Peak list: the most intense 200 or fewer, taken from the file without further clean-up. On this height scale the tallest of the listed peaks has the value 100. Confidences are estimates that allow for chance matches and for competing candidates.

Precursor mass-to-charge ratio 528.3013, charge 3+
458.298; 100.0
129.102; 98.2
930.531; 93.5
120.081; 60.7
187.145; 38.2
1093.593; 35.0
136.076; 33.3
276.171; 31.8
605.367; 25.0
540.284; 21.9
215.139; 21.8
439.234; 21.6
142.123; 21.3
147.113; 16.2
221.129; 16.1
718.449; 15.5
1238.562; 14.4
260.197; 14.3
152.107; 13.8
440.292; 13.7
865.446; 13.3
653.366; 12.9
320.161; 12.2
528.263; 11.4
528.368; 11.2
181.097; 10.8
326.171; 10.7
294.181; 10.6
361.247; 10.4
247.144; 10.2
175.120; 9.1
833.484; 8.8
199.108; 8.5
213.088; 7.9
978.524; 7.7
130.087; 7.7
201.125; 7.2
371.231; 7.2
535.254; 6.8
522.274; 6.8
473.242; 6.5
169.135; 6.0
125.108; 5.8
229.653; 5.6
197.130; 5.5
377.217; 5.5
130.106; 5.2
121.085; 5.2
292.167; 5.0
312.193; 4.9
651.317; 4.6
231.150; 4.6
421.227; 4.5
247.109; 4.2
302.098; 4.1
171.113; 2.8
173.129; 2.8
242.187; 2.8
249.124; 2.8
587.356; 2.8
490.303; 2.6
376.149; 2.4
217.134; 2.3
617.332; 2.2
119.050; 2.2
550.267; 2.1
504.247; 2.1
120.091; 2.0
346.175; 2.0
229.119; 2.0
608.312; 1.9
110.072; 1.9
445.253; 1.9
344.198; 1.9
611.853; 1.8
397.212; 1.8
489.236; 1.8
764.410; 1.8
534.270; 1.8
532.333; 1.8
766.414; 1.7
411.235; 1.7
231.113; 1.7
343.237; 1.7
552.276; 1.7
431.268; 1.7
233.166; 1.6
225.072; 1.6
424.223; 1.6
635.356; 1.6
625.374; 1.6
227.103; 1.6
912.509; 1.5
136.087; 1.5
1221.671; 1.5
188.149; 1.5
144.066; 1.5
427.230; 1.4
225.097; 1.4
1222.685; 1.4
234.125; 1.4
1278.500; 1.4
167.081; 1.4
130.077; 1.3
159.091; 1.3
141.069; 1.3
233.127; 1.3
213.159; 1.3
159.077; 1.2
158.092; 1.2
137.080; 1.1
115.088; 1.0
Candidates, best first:
1. LTFKYPDLFPTLK (prob. 0.99)
PTMs: none | Calculated monoisotopic mass: 1581.8807 Da | Mass error: +0.9 ppm | Explained intensity: 79% | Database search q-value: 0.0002 | Residues the ladder does not order: L1-T2, F3-K4
Ions assigned:
mz,ion
458.298,y4
129.102,y1-H2O
930.531,y8
120.081,F immonium
187.145,a2
1093.593,y9
136.076,Y immonium
276.171,int(FK)
605.367,y5
540.284,int(TFKY)
215.139,b2
439.234,int(FKY)
147.113,y1
221.129,int(TF-CO)
718.449,y6
260.197,y2
440.292,y4-H2O
865.446,b7
653.366,b5
181.097,int(PT-H2O)
326.171,int(PDL)
294.181,y5-H2O^2+
361.247,y3
833.484,y7
199.108,int(PT)
213.088,int(PD)
978.524,b8
130.087,y1-NH3
201.125,int(DL-CO)
473.242,int(PDLF)
229.653,y4^2+
197.130,b2-H2O
377.217,int(TFK)
130.106,y1-H2O 13C
121.085,F immonium 13C
292.167,int(KY)
312.193,int(PTL)
171.113,int(PT-CO)
242.187,y2-H2O
249.124,int(TF)
587.356,y5-H2O
490.303,b4
376.149,int(YPD)
504.247,int(KYPD)
346.175,int(FPT)
229.119,int(DL)
344.198,b3-H2O
489.236,int(YPDL)
231.113,int(TF-H2O)
343.237,y3-H2O
424.223,b7-H2O^2+
635.356,b5-H2O
625.374,a5
188.149,a2 13C
137.080,Y immonium 13C

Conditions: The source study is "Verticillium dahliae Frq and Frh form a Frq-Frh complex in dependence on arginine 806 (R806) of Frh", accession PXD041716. Organism(s): Verticillium dahliae JR2. Experimental condition: strain: JR2; material: mycelium; medium: simulated xylem medium; time: 2 days; extract: GFP pull-down eluate. For digestion, trypsin was used. Spectrometer: Q Exactive HF. The peak lists were processed by MaxQuant, which moves fragments of known charge to their 1+ m/z.